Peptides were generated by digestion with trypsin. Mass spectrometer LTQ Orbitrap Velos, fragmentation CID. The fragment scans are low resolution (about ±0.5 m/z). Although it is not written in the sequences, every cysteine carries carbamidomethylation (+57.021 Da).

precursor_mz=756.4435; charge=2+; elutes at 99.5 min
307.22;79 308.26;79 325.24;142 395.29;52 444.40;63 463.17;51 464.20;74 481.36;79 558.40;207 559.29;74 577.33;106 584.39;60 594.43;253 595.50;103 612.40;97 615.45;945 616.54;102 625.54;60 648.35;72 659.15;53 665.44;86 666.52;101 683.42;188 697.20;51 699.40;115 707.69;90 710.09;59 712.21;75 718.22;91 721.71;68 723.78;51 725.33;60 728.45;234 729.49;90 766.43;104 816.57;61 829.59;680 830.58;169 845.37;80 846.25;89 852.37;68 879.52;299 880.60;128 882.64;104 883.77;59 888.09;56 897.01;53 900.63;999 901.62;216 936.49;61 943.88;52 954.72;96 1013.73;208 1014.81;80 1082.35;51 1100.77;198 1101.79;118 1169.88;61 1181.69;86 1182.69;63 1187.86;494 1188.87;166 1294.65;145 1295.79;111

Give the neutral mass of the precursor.
Taking the proton mass 1.00728 off the m/z and then multiplying by 2 gives 1510.872 Da.

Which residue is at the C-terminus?
K, lysine.

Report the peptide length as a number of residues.
Residue count: 15.

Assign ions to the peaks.
307.22 b3-H2O; 308.26 b3-NH3; 325.24 b3; 395.29 b4-NH3; 444.40 y4; 481.36 b5-H2O; 558.40 y5; 559.29 y5 iso1; 584.39 a6; 594.43 b6-H2O; 595.50 b6-H2O iso1; 612.40 b6; 615.45 y6; 616.54 y6 iso1; 665.44 b7-H2O; 683.42 b7; 699.40 y14²⁺; 728.45 y7; 729.49 y7 iso1; 766.43 b8-H2O; 829.59 y8; 830.58 y8 iso1; 879.52 b9-H2O; 880.60 b9-H2O iso1; 882.64 y9-H2O; 883.77 y9-H2O iso1; 900.63 y9; 901.62 y9 iso1; 936.49 b10-H2O; 954.72 b10; 1013.73 y10; 1014.81 y10 iso1; 1100.77 y11; 1101.79 y11 iso1; 1169.88 y12-H2O; 1181.69 b12; 1182.69 b12 iso1; 1187.86 y12; 1188.87 y12 iso1; 1294.65 b13; 1295.79 b13 iso1

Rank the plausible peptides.
NPISSLATIGNLIAK, probability 0.99

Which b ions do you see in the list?
b3, b6, b7, b10, b12 and b13.

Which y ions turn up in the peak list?
y4, y5, y6, y7, y8, y9, y10, y11, y12 and y14.